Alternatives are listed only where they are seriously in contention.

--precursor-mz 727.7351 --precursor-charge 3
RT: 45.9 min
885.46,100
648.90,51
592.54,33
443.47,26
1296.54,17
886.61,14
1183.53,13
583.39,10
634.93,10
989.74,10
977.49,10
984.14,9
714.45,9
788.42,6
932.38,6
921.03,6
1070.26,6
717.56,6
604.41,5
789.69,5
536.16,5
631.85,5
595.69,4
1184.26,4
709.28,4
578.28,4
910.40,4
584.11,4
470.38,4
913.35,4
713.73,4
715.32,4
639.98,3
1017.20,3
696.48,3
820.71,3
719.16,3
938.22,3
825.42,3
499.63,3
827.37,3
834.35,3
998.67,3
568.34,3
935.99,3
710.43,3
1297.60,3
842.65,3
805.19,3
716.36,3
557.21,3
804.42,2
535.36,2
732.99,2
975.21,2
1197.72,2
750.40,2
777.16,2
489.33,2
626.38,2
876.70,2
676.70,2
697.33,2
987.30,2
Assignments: 443.47: y8++; 489.33: y4+; 583.39: b10-H2O++; 592.54: b10++; 604.41: y5+; 648.90: b11++; 714.45: b6+; 715.32: b6+ 13C; 732.99: b13++; 788.42: y7+; 825.42: b7-NH3+; 885.46: y8+; 886.61: y8+ 13C; 921.03: y16++; 977.49: y17++; 989.74: b17++; 998.67: y9+; 1183.53: b10+; 1296.54: b11+; 1297.60: b11+ 13C
ID: INIDEEKVEILPALDVWGK
Chance of being right: 0.99
Precursor error: +4.8 ppm | Taxon: Acetobacterium wieringae | Observed mass: 2180.183 Da | Termini: one end was not made by the enzyme | Residues the ladder does not order: I1-N2, D4-E6, K7-I10, V16-W17, G18-K19

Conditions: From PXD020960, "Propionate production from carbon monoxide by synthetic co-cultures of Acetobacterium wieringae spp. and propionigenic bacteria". The study's record names Acetobacterium wieringae and Anaerotignum neopropionicum DSM 3847. Sample conditions: strain: Acetobacterium wieringae strain JM + Anaerotignum neopropionicum DSM 3847; material: cell pellet; treatment: carbon monoxide with 20 mM acetate; medium: basal medium with 1 mM formate, 0.1 g/L yeast extract, 20 mM acetate, CO/N2/CO2 (50:30:20) headspace; time: day 4; extract: SDS lysate, in-gel trypsin digest; fraction: gel slice 2. Digested with trypsin. Acquired on LTQ Orbitrap with CID. Fragments were measured at unit resolution, so match them within 0.5 m/z.